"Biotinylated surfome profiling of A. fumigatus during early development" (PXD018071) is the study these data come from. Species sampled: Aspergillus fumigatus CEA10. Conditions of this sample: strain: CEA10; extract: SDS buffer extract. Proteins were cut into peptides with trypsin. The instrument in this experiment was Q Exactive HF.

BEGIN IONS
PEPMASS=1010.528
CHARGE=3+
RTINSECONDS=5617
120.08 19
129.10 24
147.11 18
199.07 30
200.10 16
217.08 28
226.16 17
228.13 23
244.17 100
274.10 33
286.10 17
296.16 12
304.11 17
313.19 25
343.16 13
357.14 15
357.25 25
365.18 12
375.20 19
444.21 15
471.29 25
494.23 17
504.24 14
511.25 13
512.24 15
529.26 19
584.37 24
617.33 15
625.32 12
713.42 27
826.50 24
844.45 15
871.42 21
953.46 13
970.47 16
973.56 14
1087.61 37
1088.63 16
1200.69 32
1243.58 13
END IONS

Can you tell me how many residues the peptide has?
Residues: 28.

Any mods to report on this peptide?
No reportable modification.

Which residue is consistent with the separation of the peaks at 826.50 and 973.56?
The step is 147.06; phenylalanine (F) has residue mass 147.07 and matches it.

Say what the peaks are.
147.11 y1+ +K | 244.17 y2+ +P | 357.25 y3+ +L | 471.29 y4+ +N | 584.37 y5+ +L | 713.42 y6+ +E | 826.50 y7+ +L | 973.56 y8+ +F | 1087.61 y9+ +N | 1200.69 y10+ +I | 200.10 b2+ +QA | 313.19 b3+ +L | 529.26 b5+ +SE | 871.42 b8+ +IND | 970.47 b9+ +V | 1243.58 b12+ +SEG | 129.10 y1-H2O+ | 226.16 y2-H2O+ | 296.16 b3-NH3+ | 511.25 b5-H2O+ | 512.24 b5-NH3+ | 625.32 b6-NH3+ | 953.46 b9-NH3+ | 199.07 int SE-H2O | 217.08 int SE | 228.13 int IN | 274.10 int SEG | 286.10 int SDT-H2O | 304.11 int SDT | 343.16 int IND | 375.20 int INF | 444.21 int SEIN | 504.24 int NFLE | 120.08 imm F

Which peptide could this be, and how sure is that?
QALSEINDVSEGVASDTLINFLELNLPK
Conf.: 0.99

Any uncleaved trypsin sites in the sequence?
Zero.

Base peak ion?
That's y2+ at m/z 244.17, in other words the last 2 residues (PK), charge 1+.